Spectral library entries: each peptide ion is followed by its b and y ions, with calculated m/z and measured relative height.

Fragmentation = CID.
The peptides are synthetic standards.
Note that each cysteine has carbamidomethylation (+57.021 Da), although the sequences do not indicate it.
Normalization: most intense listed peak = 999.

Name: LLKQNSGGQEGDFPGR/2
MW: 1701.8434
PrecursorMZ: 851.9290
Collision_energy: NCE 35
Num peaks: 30
329.193 210 y3
355.270 30 b3
476.262 999 y4
483.329 140 b4
591.289 40 y5
597.372 60 b5
648.310 330 y6
674.797 20 y13²⁺
684.404 70 b6
736.362 20 b14²⁺
738.845 979 y14²⁺
741.425 30 b7
764.873 10 b15²⁺
777.353 230 y7
795.387 130 y15²⁺
798.447 90 b8
905.411 60 y8
926.505 80 b9
962.433 140 y9
1019.454 320 y10
1055.548 140 b10
1106.486 330 y11
1112.569 40 b11
1220.529 509 y12
1227.596 939 b12
1348.588 400 y13
1374.665 230 b13
1471.718 20 b14
1476.683 40 y14
1528.739 30 b15

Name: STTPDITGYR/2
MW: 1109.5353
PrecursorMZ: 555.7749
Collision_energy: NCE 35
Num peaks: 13
189.087 31 b2
290.135 46 b3
395.204 61 y3
411.211 292 y7²⁺
461.735 768 y8²⁺
496.251 138 y4
609.336 46 y5
615.298 61 b6
716.346 31 b7
724.362 31 y6
821.415 999 y7
922.463 215 y8
936.431 15 b9

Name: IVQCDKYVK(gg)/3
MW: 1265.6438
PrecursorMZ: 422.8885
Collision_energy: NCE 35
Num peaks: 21
180.616 10 y2²⁺
213.160 320 b2
261.156 410 y1
262.147 70 y3²⁺
326.195 10 y4²⁺
341.218 50 b3
360.224 140 y2
372.689 40 b6²⁺
383.708 20 y5²⁺
454.221 80 b7²⁺
463.724 120 y6²⁺
501.249 20 b4
503.755 120 b8²⁺
523.287 50 y3
527.753 999 y7²⁺
577.287 719 y8²⁺
616.276 20 b5
744.371 50 b6
766.409 10 y5
907.434 60 b7
926.440 20 y6

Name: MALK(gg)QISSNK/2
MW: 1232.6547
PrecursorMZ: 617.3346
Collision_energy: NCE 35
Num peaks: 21
203.085 80 b2
261.156 60 y2
316.169 110 b3
348.188 230 y3
400.228 40 b6²⁺
435.220 709 y4
459.754 170 y7²⁺
516.296 999 y8²⁺
544.282 10 b9²⁺
548.304 270 y5
551.814 260 y9²⁺
558.307 290 b4
676.362 480 y6
686.365 140 b5
799.449 509 b6
886.482 240 b7
918.500 350 y7
973.514 70 b8
1031.584 150 y8
1087.556 110 b9
1102.621 40 y9

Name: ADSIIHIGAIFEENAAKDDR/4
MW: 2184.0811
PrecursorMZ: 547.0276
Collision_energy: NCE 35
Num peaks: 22
187.071 40 b2
290.146 30 y2
395.196 20 y7²⁺
398.851 130 y10³⁺
436.546 50 y11³⁺
439.740 10 b9²⁺
459.717 30 y8²⁺
496.282 200 b10²⁺
500.271 20 b5
516.927 30 y14³⁺
524.239 110 y9²⁺
562.613 30 y15³⁺
597.773 140 y10²⁺
600.308 679 y16³⁺
638.002 100 y17³⁺
654.315 40 y11²⁺
667.013 999 y18³⁺
689.833 30 y12²⁺
705.355 100 y19³⁺
718.344 40 y13²⁺
774.886 30 y14²⁺
878.473 20 b9

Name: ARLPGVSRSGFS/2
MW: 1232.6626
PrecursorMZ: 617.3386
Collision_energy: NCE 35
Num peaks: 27
228.146 170 b2
253.118 50 y2
310.140 30 y3
320.656 20 y6²⁺
341.230 90 b3
370.190 20 y7²⁺
397.172 70 y4
398.701 80 y8²⁺
419.256 180 b8²⁺
438.282 50 b4
447.227 180 y9²⁺
462.772 60 b9²⁺
491.283 60 b10²⁺
495.304 60 b5
503.769 120 y10²⁺
553.273 210 y5
564.817 999 b11²⁺
581.820 150 y11²⁺
594.372 370 b6
640.305 80 y6
681.404 40 b7
739.373 30 y7
796.395 130 y8
837.505 20 b8
893.448 649 y9
981.559 10 b10
1006.532 350 y10

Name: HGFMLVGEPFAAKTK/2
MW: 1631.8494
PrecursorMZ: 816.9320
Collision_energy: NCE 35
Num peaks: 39
248.160 30 y2
342.156 130 b3
371.689 10 b7²⁺
376.255 60 y3
446.250 20 y8²⁺
447.293 50 y4
473.197 170 b4
474.761 20 y9²⁺
484.737 30 b9²⁺
518.330 50 y5
524.295 30 y10²⁺
558.271 110 b10²⁺
580.837 30 y11²⁺
586.281 440 b5
593.789 20 b11²⁺
629.308 30 b12²⁺
646.358 10 y12²⁺
665.398 20 y6
685.349 709 b6
693.355 40 b13²⁺
719.892 190 y13²⁺
742.370 110 b7
743.879 350 b14²⁺
748.403 340 y14²⁺
762.451 639 y7
871.413 559 b8
891.493 130 y8
948.515 999 y9
968.466 20 b9
1047.583 599 y10
1115.534 90 b10
1160.667 350 y11
1186.571 160 b11
1257.609 310 b12
1291.708 330 y12
1385.703 160 b13
1438.776 260 y13
1486.751 30 b14
1495.798 80 y14

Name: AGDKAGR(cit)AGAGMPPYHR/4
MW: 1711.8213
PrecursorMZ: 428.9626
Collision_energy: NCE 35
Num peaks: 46
129.066 90 b2
156.593 10 y2²⁺
175.119 50 y1
186.598 10 b4²⁺
243.461 40 b8³⁺
244.093 130 b3
250.627 30 b6²⁺
262.468 70 b9³⁺
286.651 40 y4²⁺
305.154 20 b11³⁺
310.153 60 y8³⁺
312.178 40 y2
329.169 390 b7²⁺
335.177 999 y5²⁺
348.835 30 b12³⁺
352.840 370 y10³⁺
364.688 190 b8²⁺
372.188 140 b4
381.185 30 b13³⁺
393.199 120 b9²⁺
400.697 60 y6²⁺
405.201 70 y11³⁺
413.536 310 b14³⁺
428.717 10 b10²⁺
443.225 50 b5
447.888 70 y13³⁺
457.228 50 b11²⁺
464.727 180 y8²⁺
467.891 40 b15³⁺
475.241 40 y3
490.586 20 y14³⁺
493.237 889 y9²⁺
500.246 60 b6
522.748 330 b12²⁺
528.756 380 y10²⁺
528.928 559 y15³⁺
547.935 270 y16³⁺
571.275 50 b13²⁺
572.294 120 y4
607.298 10 y11²⁺
619.801 20 b14²⁺
657.331 70 b7
669.347 190 y5
671.328 20 y13²⁺
728.369 30 b8
785.390 20 b9

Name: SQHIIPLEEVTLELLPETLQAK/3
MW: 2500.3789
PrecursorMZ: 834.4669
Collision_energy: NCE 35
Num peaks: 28
346.208 20 y3
459.293 10 y4
560.340 10 y5
579.325 30 b5
624.335 20 b11²⁺
678.393 10 y12²⁺
680.877 30 b12²⁺
689.383 30 y6
745.398 310 b13²⁺
786.436 999 y7
789.462 20 b7
792.448 10 y14²⁺
801.940 539 b14²⁺
858.483 460 b15²⁺
899.520 200 y8
907.009 20 b16²⁺
918.504 10 b8
971.530 20 b17²⁺
1012.604 50 y9
1022.054 40 b18²⁺
1047.547 20 b9
1078.596 80 b19²⁺
1141.646 40 y10
1142.625 70 b20²⁺
1143.651 30 y20²⁺
1146.615 10 b10
1178.144 60 b21²⁺
1247.663 20 b11

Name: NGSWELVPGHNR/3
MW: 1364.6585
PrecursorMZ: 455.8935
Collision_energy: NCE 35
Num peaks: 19
172.072 72 b2
213.614 156 y3²⁺
242.125 36 y4²⁺
259.104 48 b3
290.651 999 y5²⁺
340.185 229 y6²⁺
396.727 229 y7²⁺
426.221 24 y3
461.249 60 y8²⁺
483.242 48 y4
539.259 24 b10²⁺
554.288 806 y9²⁺
574.226 24 b5
580.295 470 y5
597.804 397 y10²⁺
626.315 277 y11²⁺
679.363 12 y6
687.310 132 b6
786.378 60 b7